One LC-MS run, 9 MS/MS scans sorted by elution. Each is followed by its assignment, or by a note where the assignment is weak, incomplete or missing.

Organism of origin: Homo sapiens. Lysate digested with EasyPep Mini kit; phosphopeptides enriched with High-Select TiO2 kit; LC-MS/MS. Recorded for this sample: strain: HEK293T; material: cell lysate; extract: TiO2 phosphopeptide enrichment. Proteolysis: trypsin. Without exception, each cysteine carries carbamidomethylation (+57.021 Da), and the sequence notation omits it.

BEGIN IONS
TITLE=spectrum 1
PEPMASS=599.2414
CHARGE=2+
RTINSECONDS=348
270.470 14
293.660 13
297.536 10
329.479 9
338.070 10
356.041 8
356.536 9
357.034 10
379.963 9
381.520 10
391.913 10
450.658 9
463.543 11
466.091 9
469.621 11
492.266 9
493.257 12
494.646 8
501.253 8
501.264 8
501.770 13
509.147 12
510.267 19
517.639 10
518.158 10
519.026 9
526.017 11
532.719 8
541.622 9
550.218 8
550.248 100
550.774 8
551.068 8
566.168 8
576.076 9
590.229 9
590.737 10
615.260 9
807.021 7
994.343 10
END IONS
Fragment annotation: b(4)+ = 615.260 | b(7)+ = 994.343 | precursor-H3PO4++ = 550.248 | precursor-H2O++ = 590.229 | precursor-NH3++ = 590.737
Possible identities:
  KRSY(+79.97)S(+79.97)PDGK (0.75)
  KRS(+79.97)Y(+79.97)SPDGK (0.10)
  KRS(+79.97)YS(+79.97)PDGK (0.05)
The fragments leave the site open.
Taxon: Homo sapiens
Measured neutral mass: 1196.468 Da

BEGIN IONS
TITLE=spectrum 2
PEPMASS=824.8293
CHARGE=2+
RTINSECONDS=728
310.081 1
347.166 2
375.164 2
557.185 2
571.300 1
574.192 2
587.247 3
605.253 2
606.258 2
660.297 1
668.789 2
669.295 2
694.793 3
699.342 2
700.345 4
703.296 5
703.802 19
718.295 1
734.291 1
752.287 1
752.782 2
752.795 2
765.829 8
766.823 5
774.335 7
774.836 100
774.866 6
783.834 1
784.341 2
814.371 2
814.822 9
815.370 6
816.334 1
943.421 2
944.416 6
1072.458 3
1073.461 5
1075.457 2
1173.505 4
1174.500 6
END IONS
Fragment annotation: y(7)+ = 944.416 | y(8)+ = 1075.457 | b(5)+ = 574.192 | y(12)-H2O++ = 734.291 | b(4)-H3PO4+ = 375.164
Possible identities:
  YGT(+79.97)ATMT(+79.97)NVFLDR (0.65)
  YGTAT(+79.97)MT(+79.97)NVFLDR (0.20)
  another sequence or form (0.15)
The fragments leave the site open.
Taxon: Homo sapiens
Measured neutral mass: 1647.644 Da

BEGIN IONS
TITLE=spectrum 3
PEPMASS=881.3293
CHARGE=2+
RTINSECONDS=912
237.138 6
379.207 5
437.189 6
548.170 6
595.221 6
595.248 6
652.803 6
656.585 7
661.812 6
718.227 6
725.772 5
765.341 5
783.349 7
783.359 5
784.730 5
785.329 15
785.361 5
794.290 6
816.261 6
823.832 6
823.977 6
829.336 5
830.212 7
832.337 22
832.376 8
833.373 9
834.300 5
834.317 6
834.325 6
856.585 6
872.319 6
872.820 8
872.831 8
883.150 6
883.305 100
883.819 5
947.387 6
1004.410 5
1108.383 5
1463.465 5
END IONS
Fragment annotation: y(14)++ = 794.290 | b(5)+ = 595.221 | y(13)-H3PO4++ = 661.812 | b(8)-H2O+ = 834.317 | precursor-H3PO4++ = 832.337 | precursor-H2O++ = 872.319 | precursor-NH3++ = 872.820
Possible identities:
  SSS(+79.97)PRGEASSLNGES(+79.97)H (0.40)
  SSS(+79.97)PRGEASS(+79.97)LNGESH (0.05)
  another sequence or form (0.55)
The fragments leave the site open.
Measured neutral mass: 1760.644 Da

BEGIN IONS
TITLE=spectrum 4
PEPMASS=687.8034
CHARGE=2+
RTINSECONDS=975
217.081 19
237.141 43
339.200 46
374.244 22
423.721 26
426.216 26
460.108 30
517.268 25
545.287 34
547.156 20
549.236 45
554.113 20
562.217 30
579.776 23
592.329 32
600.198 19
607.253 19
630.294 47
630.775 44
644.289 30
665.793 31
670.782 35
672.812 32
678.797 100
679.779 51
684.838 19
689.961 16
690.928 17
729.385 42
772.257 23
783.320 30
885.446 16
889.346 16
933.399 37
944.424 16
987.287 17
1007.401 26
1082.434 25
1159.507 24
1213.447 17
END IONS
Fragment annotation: y(6)+ = 592.329 | y(7)+ = 729.385 | y(11)++ = 644.289 | b(2)+ = 217.081 | b(3)+ = 460.108 | b(10)-H2O++ = 562.217 | precursor-H2O++ = 678.797
Possible identities:
  SEY(+79.97)SVHSSLASK (0.75)
  SEYS(+79.97)VHSSLASK (0.10)
  another sequence or form (0.15)
The fragments leave the site open.
Taxon: Homo sapiens
Measured neutral mass: 1373.592 Da

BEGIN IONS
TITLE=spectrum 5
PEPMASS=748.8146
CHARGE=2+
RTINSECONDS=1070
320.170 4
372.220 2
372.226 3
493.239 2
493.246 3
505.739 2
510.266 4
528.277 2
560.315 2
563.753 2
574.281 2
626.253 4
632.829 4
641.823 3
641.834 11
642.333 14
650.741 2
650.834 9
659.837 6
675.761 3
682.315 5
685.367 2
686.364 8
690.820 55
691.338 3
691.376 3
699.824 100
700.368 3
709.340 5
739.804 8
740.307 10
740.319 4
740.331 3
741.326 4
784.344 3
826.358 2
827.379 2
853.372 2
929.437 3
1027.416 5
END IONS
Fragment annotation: y(3)+ = 372.226 | y(5)+ = 626.253 | y(7)+ = 826.358 | b(2)+ = 320.170 | b(6)+ = 784.344 | b(11)++ = 675.761 | y(5)-H3PO4+ = 528.277 | b(6)-H3PO4+ = 686.364 | b(7)-H2O+ = 853.372 | b(9)-H3PO4+ = 1027.416 | precursor-H3PO4++ = 699.824 | precursor-H2O++ = 739.804 | precursor-NH3++ = 740.307
Possible identities:
  RYPS(+79.97)SISSS(+79.97)PQK (0.40)
  RYPSS(+79.97)ISSS(+79.97)PQK (0.25)
  RYPS(+79.97)SISS(+79.97)SPQK (0.15)
  RYPSS(+79.97)ISS(+79.97)SPQK (0.10)
The fragments leave the site open.
Taxon: Homo sapiens
Measured neutral mass: 1495.615 Da

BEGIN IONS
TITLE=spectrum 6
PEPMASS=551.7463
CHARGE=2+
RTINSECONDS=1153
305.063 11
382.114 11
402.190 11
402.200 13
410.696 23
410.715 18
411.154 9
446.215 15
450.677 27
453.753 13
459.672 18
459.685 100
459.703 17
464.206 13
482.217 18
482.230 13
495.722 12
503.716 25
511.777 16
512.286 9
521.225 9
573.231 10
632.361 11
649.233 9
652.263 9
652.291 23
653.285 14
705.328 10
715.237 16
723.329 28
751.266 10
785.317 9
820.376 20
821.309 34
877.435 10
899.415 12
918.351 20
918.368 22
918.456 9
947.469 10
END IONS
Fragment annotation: y(4)+ = 482.230 | y(5)+ = 649.233 | y(7)+ = 821.309 | y(7)++ = 411.154 | y(8)+ = 918.368 | y(8)++ = 459.685 | y(4)-H2O+ = 464.206 | y(6)-H3PO4+ = 652.291 | y(7)-H3PO4+ = 723.329 | y(8)-H3PO4+ = 820.376 | y(8)-H3PO4++ = 410.696 | y(8)-H2O++ = 450.677 | y(9)-H3PO4++ = 446.215 | internal PATS(+79.97)YD = 715.237
Possible identities:
  LAPATS(+79.97)YDGK (0.90)
  LAPAT(+79.97)SYDGK (0.10)
The fragments leave the site open.
Matched intensity: 51%
Bond coverage: 4 of 9
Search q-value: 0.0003
Taxon: Homo sapiens
Measured neutral mass: 1101.478 Da
Order not shown by the fragments: L1-A2, A4-T5, Y7-K10

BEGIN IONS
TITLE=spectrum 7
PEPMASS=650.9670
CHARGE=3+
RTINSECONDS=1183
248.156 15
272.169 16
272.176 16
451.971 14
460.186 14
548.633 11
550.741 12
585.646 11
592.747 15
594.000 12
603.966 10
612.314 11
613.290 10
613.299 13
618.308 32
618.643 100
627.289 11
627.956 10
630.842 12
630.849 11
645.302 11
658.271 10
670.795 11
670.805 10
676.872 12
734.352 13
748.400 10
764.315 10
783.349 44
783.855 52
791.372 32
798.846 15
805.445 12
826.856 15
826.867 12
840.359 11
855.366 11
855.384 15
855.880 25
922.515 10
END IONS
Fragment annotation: y(2)+ = 272.169 | y(13)++ = 783.349 | y(14)++ = 826.867 | y(15)++ = 855.366 | y(17)+++ = 627.289 | b(16)++ = 840.359 | y(13)-H3PO4++ = 734.352 | b(13)-H3PO4++ = 630.842 | b(16)-H3PO4++ = 791.372 | precursor-H3PO4+++ = 618.308 | precursor-NH3+++ = 645.302 | y(13)++ M+1 = 783.855
Possible identities:
  AGLGSPERPPKTS(+79.97)PGS(+79.97)PR (0.70)
  AGLGSPERPPKT(+79.97)SPGS(+79.97)PR (0.15)
The fragments leave the site open.
Taxon: Homo sapiens
Measured neutral mass: 1949.879 Da

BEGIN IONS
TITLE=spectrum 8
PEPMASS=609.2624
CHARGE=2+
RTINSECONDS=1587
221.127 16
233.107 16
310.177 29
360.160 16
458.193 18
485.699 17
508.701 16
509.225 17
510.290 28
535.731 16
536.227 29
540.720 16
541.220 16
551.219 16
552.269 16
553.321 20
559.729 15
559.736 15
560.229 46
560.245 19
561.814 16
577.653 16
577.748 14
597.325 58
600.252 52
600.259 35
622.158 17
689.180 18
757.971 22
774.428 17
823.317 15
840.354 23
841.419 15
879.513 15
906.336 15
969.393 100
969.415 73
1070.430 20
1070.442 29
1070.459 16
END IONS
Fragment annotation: y(2)+ = 310.177 | y(4)+ = 510.290 | y(5)+ = 597.325 | y(6)+ = 840.354 | y(7)+ = 969.393 | y(8)+ = 1070.442 | y(8)++ = 535.731 | y(6)-NH3+ = 823.317 | b(3)-H2O+ = 360.160 | a(2)+ = 221.127 | precursor-H2O++ = 600.252
Possible identities:
  FTEY(+79.97)SSLYK (0.99)
Matched intensity: 39%
Bond coverage: 6 of 8
Measured neutral mass: 1216.510 Da
Order not shown by the fragments: S6-L7, Y8-K9

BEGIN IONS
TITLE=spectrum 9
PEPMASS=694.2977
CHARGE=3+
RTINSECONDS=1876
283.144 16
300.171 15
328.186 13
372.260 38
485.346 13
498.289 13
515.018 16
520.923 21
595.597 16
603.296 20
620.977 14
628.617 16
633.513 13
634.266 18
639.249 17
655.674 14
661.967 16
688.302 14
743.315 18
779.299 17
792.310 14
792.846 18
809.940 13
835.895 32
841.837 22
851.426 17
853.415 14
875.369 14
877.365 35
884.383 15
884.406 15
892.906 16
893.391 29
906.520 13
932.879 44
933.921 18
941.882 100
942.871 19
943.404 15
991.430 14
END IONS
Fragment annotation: y(3)+ = 372.260 | y(4)+ = 485.346 | y(10)++ = 634.266 | y(13)++ = 792.310 | y(14)++ = 841.837 | y(15)++ = 877.365 | y(16)++ = 941.882 | y(17)++ = 991.430 | b(3)+ = 328.186 | b(5)+ = 498.289 | y(13)-H3PO4++ = 743.315 | y(14)-H3PO4++ = 792.846 | y(16)-H3PO4++ = 892.906 | y(16)-H2O++ = 932.879 | precursor-H2O+++ = 688.302
Possible identities:
  VVEAVNSDS(+79.97)DS(+79.97)EFGIPKK (0.40)
  VVEAVNS(+79.97)DSDS(+79.97)EFGIPKK (0.30)
  VVEAVNS(+79.97)DS(+79.97)DSEFGIPKK (0.20)
The fragments leave the site open.
Taxon: Homo sapiens
Measured neutral mass: 2079.871 Da